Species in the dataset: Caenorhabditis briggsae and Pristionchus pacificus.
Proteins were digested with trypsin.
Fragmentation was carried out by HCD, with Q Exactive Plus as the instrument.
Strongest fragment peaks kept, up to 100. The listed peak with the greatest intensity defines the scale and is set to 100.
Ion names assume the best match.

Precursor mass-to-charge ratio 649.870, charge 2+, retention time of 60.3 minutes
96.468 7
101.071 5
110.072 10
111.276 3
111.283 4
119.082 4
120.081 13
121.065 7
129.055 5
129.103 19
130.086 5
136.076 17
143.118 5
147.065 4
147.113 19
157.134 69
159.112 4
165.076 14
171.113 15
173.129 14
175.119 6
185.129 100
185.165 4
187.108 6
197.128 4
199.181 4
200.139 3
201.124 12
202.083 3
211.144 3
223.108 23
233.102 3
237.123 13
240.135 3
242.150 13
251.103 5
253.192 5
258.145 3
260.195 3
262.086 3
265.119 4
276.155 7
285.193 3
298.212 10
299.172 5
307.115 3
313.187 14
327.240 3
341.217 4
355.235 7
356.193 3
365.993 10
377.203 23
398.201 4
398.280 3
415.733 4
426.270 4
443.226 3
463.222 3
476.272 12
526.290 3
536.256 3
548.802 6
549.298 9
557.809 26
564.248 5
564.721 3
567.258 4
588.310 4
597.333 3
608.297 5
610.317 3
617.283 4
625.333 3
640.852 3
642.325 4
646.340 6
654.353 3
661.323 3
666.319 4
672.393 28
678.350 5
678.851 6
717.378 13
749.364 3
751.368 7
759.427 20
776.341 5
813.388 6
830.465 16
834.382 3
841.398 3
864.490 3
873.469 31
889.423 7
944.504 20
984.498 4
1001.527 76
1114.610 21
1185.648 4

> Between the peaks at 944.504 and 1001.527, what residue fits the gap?
Here the gap is 57.023, a match for glycine (G) with its residue mass of 57.021.

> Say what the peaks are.
- 147.11: y1
- 276.16: y2
- 377.20: y3
- 476.27: y4
- 672.39: y6
- 759.43: y7
- 873.47: y8
- 944.50: y9
- 1001.53: y10
- 1114.61: y11
- 557.81: y11^2
- 1185.65: y12
- 185.13: b2
- 298.21: b3
- 355.24: b4
- 426.27: b5
- 129.10: y1-H2O
- 130.09: y1-NH3
- 258.15: y2-H2O
- 984.50: y10-NH3
- 548.80: y11-H2O^2
- 549.30: y11-NH3^2
- 610.32: b7-NH3
- 157.13: a2
- 327.24: a4
- 143.12: internal LG-CO
- 171.11: internal LG
- 173.13: internal VT-CO
- 197.13: internal PV
- 201.12: internal VT
- 202.08: internal NS
- 242.15: internal ALG
- 313.19: internal ALGA
- 356.19: internal LGAN
- 398.20: internal NSPV
- 526.29: internal PVVTE

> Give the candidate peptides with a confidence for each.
{"LALGANSPVVTEK": "almost certain, 99%"}

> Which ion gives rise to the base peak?
The ion observed at m/z 185.129 is b2. It represents the first 2 residues (LA), charge 1+.